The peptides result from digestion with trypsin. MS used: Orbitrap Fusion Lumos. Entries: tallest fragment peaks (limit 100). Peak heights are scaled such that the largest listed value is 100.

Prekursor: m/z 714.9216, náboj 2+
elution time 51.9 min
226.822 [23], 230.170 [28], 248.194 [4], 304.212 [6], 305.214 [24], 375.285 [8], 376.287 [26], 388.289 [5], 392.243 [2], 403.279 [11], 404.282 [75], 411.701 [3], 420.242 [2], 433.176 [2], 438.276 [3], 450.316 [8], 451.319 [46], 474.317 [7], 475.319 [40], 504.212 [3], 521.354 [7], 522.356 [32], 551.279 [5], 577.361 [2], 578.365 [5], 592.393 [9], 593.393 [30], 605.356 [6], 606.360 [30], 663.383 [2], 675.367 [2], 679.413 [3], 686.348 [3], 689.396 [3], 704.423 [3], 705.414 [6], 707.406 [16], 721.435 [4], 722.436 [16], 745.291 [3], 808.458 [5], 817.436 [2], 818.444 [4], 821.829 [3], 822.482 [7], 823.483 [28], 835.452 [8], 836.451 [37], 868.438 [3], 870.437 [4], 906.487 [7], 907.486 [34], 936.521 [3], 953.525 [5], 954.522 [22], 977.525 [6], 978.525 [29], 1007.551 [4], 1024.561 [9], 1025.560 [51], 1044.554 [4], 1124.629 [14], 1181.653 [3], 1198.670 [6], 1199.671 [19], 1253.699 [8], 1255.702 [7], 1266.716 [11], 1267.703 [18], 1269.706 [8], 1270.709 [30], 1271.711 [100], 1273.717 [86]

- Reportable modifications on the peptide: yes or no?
  Modified: yes (a TMTpro tag on the N-terminus and a TMTpro tag on K8).

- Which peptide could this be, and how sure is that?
  [+304.2071]-VAMTEAAK[+304.2071]
Probability correct: 99%
Other candidates: none

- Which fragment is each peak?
  305.214 [cleaved tag], 376.287 [a1], 404.282 [b1], 433.176 [AMTE internal], 451.319 [y1], 475.319 [b2], 522.356 [y2], 578.365 [a3], 593.393 [y3], 606.360 [b3], 679.413 [a4], 689.396 [b4-H2O], 704.423 [y4-H2O], 705.414 [y4-NH3], 707.406 [b4], 722.436 [y4], 808.458 [a5], 818.444 [b5-H2O], 823.483 [y5], 836.451 [b5], 907.486 [b6], 936.521 [y6-H2O], 954.522 [y6], 978.525 [b7], 1007.551 [y7-H2O], 1025.560 [y7]